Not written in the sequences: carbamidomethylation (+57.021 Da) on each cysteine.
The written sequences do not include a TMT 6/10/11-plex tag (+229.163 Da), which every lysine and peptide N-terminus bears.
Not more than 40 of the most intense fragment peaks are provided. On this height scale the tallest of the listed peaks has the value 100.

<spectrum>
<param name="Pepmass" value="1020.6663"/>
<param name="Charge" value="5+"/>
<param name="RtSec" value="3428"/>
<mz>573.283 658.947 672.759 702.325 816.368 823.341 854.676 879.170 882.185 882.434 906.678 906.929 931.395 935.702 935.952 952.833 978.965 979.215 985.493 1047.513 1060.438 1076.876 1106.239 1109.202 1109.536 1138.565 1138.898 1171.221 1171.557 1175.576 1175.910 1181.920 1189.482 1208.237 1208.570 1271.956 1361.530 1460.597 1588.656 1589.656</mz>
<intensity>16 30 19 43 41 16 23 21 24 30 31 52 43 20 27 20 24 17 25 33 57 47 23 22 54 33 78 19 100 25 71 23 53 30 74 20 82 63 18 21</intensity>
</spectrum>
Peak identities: y5++ at 658.947, y21+++ at 1109.202, y23+++ +GE at 1171.221, b3 +DNN at 573.283, b4 +E at 702.325, b5 +N at 816.368, b6 +D at 931.395, b7 +E at 1060.438, b8 +E at 1189.482, b10 +GD at 1361.530, b11 +V at 1460.597, b12 +Q at 1588.656, y21+++ isotope at 1109.536, b12 isotope at 1589.656
Candidates:
* DNNENDEEGDVQGEGEGEGEGDEEKT[+79.9663]ADT[+79.9663]DKEKPK (high)
Monoisotopic mass: 5098.2951 Da | Error: -0.0 ppm | Explained intensity: 38% | Backbone bonds with an ion: 11 of 34 | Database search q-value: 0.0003 | Protein match: Peroxiredoxin (PF3D7_1027300, Q8IJD0) | Protein positions: 180-214 | Protein's organism: Plasmodium falciparum | Precursor neutral mass: 5098.295 Da

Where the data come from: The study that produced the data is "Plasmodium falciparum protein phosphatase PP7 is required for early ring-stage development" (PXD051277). In terms of species, the sample is from Plasmodium falciparum 3D7. Recorded for this sample: strain: 3D7 DiCre PP7-HA:loxP; material: schizonts (saponin-lysed parasite pellet); medium: RPMI 1640 with Albumax II in human erythrocytes; extract: SMOAC phosphopeptide enrichment, basic reversed-phase fractionation; tmt channels: vehicle (DMSO) vs rapamycin-induced PP7 disruption, 5 each; fraction: fraction 4. Protein cleavage by trypsin. Acquisition details: instrument Orbitrap Eclipse, fragmentation CID.